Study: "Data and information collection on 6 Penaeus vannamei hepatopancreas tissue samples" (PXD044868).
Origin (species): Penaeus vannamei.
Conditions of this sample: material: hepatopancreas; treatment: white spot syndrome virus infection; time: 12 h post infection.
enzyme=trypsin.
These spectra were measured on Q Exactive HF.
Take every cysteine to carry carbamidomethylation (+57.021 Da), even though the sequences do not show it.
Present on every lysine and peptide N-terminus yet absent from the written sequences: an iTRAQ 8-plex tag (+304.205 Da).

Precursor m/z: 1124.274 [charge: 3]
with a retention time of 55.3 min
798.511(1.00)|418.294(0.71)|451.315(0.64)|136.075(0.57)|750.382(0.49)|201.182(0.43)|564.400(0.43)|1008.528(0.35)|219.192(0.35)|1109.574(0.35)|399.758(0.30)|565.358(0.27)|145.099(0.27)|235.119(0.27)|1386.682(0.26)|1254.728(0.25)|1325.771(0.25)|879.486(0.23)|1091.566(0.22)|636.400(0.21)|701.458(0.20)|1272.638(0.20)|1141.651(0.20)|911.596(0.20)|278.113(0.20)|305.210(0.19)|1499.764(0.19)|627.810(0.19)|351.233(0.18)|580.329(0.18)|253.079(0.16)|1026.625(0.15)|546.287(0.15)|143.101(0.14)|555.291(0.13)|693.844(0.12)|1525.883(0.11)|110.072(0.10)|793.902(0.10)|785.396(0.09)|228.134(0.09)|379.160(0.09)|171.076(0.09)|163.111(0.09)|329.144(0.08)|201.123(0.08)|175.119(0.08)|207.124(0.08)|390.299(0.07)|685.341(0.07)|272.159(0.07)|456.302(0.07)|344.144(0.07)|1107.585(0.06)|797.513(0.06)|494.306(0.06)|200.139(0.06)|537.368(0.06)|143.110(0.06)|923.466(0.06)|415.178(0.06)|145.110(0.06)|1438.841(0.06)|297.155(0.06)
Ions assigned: 110.07 H immonium; 136.08 Y immonium; 200.14 int NL-CO; 201.12 int LS; 207.12 int PH-CO; 228.13 int NL; 235.12 int PH; 272.16 int ASL; 278.11 int YN; 305.21 cleaved tag; 344.14 int LDD; 351.23 y3++; 379.16 int TYN; 390.30 a1+; 399.76 y4++; 415.18 int ALDD; 418.29 b1+; 451.32 y1+; 456.30 y5++; 537.37 a2+; 564.40 y2+; 565.36 b2+; 636.40 b3+; 701.46 y3+; 798.51 y4+; 879.49 b5+; 911.60 y5+; 1008.53 b6+; 1026.63 y6+; 1091.57 b7-H2O+; 1109.57 b7+; 1141.65 y7+; 1254.73 y8+; 1272.64 b8+; 1325.77 y9+; 1386.68 b9+; 1438.84 y10+; 1499.76 b10+; 1525.88 y11+
Peptide candidates:
1) LFANEETYNLSTSASLALDDLPHLK, probability 0.99
Modifications: only the fixed ones
Molecular formula: C137[13C]14H240N36[15N]2O48
Calculated mass: 3369.7918 Da
Cleavages seen: 20 of 24
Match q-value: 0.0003
Taxon: Penaeus vannamei
Neutral mass: 3369.800 Da